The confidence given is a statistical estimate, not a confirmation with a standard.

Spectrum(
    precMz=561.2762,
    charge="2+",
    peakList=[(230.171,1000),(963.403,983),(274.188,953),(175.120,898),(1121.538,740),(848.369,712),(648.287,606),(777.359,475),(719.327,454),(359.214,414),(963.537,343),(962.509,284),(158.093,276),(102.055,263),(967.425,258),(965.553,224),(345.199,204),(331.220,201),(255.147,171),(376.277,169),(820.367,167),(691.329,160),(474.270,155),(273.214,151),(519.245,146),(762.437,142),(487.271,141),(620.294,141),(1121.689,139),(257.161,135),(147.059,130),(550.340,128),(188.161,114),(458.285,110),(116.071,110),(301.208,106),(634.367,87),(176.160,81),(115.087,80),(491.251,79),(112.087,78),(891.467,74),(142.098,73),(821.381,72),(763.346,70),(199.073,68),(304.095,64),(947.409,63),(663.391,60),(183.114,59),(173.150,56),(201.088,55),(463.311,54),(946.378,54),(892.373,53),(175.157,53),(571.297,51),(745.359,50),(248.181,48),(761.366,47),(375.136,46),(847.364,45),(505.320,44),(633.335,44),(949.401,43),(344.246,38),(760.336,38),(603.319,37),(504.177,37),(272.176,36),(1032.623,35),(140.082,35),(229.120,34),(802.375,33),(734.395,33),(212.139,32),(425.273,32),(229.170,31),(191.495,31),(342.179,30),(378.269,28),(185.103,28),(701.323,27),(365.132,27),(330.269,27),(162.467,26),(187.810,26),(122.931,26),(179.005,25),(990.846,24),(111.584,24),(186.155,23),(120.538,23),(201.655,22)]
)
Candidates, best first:
1. (+229.16)-DC(+71.04)EAEVR (high, 99%)
Formula: C42[13C]4H77N12[15N]O17S
Error: -0.6 ppm
Bonds covered: 6 of 6
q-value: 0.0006
Measured neutral mass: 1120.538 Da
Order not shown by the fragments: none
Annotated peaks:
mz,ion
175.120,y1
274.188,y2
474.270,y4
777.359,y6
345.199,b1
519.245,b2
648.287,b3
719.327,b4
848.369,b5
158.093,y1-NH3
257.161,y2-NH3
760.336,y6-NH3
491.251,a2
620.294,a3
691.329,a4
375.136,int(C(+71.04)EA)
504.177,int(C(+71.04)EAE)
102.055,immonium E
112.087,immonium R-NH3
230.171,intact tag

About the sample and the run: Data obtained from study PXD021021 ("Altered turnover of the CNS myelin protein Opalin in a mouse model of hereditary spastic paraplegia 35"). Biological source: Mus musculus. The digest was prepared with trypsin. The peptides were measured on LTQ Orbitrap Velos. Multiply charged fragments may be listed at their singly charged m/z, since the data were charge-deconvoluted.